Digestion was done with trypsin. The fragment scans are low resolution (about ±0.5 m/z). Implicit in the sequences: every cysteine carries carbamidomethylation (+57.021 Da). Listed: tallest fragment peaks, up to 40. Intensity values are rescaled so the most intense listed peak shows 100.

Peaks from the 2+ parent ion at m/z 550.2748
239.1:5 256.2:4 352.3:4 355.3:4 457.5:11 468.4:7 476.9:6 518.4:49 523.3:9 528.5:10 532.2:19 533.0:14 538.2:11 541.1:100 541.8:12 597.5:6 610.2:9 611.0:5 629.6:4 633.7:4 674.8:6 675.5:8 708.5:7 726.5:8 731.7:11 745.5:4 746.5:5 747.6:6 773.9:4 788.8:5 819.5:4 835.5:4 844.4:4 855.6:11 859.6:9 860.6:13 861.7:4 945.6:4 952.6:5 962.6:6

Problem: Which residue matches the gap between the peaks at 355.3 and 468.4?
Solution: Between the peaks lies a gap of 113.1, matching leucine or isoleucine (L/I), for which the residue mass is 113.1.

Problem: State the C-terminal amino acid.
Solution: K, that is, lysine.

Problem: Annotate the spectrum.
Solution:
- 256.2: y2
- 355.3: y3
- 468.4: y4
- 476.9: y8 2+
- 541.1: p-H2O 2+
- 597.5: y5
- 708.5: y6-H2O
- 726.5: y6
- 745.5: b6
- 844.4: b7
- 855.6: y7
- 945.6: b8
- 952.6: y8

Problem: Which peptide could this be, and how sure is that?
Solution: M(ox)PEEELVTK(+8)
Certainty: 99%
Other possibilities: nothing close

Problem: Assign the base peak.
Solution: For m/z 541.1, the assignment is p-H2O 2+: the whole peptide after loss of water.

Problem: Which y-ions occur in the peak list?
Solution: y2, y3, y4, y5, y6, y7 and y8.

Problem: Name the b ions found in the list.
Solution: b6, b7 and b8.